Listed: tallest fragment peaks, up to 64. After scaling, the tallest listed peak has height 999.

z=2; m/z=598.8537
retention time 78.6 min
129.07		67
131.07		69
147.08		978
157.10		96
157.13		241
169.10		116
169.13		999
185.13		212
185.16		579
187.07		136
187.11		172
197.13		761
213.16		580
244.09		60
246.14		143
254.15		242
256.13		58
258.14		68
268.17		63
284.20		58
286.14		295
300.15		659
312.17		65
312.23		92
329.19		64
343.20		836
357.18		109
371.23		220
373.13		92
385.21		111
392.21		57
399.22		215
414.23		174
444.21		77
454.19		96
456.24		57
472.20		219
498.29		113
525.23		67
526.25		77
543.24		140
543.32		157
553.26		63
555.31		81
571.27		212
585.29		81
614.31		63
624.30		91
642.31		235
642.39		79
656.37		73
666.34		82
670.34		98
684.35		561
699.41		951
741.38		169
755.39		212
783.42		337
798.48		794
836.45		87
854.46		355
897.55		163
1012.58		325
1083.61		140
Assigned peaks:
157.13 a2
185.13 b2
258.14 internal GVT
268.17 internal LGP
286.14 internal ADV
300.15 b3
312.17 y3-NH3
329.19 y3
371.23 a4
385.21 internal ADVV
399.22 b4
498.29 b5
543.32 y5
555.31 b6
642.39 y6
699.41 y7
798.48 y8
897.55 y9
1012.58 y10
1083.61 y11
Ranked matches:
- LADVVGVTLGPR: near certain
Formula: C53H93N15O16
Monoisotopic mass: 1195.6925 Da
Matched intensity: 34%
Bond coverage: 8 of 11
Protein's organism: Marchantia polymorpha
Order not shown by the fragments: T8-L9, G10-R12

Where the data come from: The sample derives from Marchantia polymorpha. Digestion enzyme: trypsin. Peptides were fragmented with HCD and the spectra were recorded on Orbitrap Exploris 480.